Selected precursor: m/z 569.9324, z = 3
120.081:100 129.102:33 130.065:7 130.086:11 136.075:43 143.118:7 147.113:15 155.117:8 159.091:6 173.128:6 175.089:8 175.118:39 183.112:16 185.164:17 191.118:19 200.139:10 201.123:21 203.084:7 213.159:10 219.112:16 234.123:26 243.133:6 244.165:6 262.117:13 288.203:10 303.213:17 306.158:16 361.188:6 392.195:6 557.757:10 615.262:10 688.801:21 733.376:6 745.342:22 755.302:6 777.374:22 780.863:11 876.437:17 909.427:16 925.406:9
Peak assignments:
  175.12 y(1)
  306.16 y(2)
  557.76 y(8)(2+)
  615.26 y(9)(2+)
  688.80 y(10)(2+)
  745.34 y(11)(2+)
  780.86 y(12)(2+)
  219.11 b(2)
  191.12 a(2)
  120.08 immonium F
Call: FALFDEQHREEMR, probability 99%
Molecular formula: C74H110N22O23S | Theoretical neutral mass: 1706.7835 Da | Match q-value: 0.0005 | Protein match: Transcription initiation factor TFIID subunit 1 (Taf1, Q80UV9) | Organism: Mus musculus | Observed mass: 1706.775 Da

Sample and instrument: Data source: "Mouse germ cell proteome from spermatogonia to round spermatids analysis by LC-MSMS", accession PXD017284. Taxon: Mus musculus. Conditions of this sample: material: male germ cells; time: round spermatids; fraction: fraction 1. Peptides were generated by digestion with trypsin. Instrument = Q Exactive HF; fragmentation = HCD.